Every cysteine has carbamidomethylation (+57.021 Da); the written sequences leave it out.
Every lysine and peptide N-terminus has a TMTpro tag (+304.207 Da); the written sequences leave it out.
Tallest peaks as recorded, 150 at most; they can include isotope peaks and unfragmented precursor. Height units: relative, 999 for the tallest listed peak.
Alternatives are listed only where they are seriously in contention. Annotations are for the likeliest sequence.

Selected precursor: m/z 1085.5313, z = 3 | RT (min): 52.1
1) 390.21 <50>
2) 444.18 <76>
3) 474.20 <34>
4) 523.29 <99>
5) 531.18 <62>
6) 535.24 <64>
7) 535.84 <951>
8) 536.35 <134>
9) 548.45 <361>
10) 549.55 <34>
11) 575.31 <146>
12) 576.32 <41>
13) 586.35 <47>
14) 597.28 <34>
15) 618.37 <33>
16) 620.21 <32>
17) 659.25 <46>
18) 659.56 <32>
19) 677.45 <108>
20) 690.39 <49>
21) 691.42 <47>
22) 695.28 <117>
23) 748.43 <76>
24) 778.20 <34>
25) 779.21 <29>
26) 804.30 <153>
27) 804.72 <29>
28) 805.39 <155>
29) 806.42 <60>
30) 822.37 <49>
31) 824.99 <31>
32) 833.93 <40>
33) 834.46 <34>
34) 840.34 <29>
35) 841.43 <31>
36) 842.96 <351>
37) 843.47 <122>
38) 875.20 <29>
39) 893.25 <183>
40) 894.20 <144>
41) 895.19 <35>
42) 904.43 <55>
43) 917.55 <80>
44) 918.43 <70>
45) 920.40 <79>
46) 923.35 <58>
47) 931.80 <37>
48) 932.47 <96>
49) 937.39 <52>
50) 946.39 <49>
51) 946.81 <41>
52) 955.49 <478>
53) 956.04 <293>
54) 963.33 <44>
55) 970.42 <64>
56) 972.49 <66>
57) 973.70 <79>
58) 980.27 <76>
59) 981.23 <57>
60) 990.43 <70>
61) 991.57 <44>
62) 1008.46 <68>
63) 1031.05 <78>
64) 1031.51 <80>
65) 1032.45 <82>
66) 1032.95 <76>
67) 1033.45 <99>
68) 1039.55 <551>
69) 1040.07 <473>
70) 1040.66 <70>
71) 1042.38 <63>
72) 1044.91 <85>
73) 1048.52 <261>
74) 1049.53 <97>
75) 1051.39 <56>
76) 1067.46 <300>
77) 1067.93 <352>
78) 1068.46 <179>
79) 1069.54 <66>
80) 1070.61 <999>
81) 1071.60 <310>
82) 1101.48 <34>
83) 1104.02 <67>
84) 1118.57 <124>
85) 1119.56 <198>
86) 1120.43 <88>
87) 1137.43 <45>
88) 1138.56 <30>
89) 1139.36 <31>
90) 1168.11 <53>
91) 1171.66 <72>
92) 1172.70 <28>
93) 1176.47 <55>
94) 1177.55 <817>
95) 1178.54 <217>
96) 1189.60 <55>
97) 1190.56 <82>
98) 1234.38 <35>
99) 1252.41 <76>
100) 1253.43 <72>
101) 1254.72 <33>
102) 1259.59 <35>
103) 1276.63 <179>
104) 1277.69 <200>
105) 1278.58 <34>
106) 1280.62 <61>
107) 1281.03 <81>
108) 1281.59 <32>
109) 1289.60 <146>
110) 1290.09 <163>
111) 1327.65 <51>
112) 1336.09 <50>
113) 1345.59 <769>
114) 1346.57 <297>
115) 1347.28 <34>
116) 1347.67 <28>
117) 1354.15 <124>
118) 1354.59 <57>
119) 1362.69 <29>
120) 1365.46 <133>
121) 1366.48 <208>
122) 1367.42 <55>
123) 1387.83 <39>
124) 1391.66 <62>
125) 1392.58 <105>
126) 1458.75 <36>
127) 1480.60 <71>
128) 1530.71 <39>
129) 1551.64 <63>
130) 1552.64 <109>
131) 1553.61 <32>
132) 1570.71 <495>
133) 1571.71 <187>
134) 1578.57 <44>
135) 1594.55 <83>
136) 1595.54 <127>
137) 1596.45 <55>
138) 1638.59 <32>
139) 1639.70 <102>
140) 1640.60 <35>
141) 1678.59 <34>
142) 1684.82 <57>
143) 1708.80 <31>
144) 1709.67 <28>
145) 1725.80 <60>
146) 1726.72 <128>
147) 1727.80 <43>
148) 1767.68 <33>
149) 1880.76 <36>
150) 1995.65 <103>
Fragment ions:
mz,ion
535.24,b2
535.84,y7^2
548.45,y2
549.55,y2 13C
677.45,y3
695.28,b3
748.43,y4
842.96,y13^2
920.40,b5
955.49,y15^2
973.70,y6
1031.51,b6-17
1033.45,b16-18^2
1039.55,y17^2
1048.52,b6
1049.53,b6 13C
1070.61,y7
1071.60,y7 13C
1168.11,y19^2
1171.66,y8
1172.70,y8 13C
1177.55,b7
1178.54,b7 13C
1254.72,y9-18
1290.09,b21^2
1327.65,b9-18
1345.59,b9
1346.57,b9 13C
1354.15,b22^2
1387.83,y10
1458.75,y11
1552.64,b11-18
1553.61,b11-18 13C
1570.71,b11
1571.71,b11 13C
1684.82,y13
Putative IDs:
  DDCPQQEPAPQPEADTTPPQAEPK - 0.99
Formula: C126[13C]14H218N32[15N]4O50S
Error: +0.8 ppm
Explained intensity: 49%
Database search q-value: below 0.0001
Protein match: VWFA domain-containing protein (KY5_4166c, A0A291QCI0)
Residues the ladder does not order: D1-D2, P4-Q5, P8-A9, P10-Q11, P12-E13, D15-T16, P19-Q20, P23-K24

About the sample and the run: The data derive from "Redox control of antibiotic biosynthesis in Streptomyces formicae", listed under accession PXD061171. Derived from Streptomyces formicae. Conditions of this sample: material: whole-cell biomass; medium: SFM agar; time: 5 days growth. The proteins were cleaved with trypsin. The instrument was Orbitrap Eclipse, and the fragmentation method was CID. The fragment scans are low resolution (about ±0.5 m/z).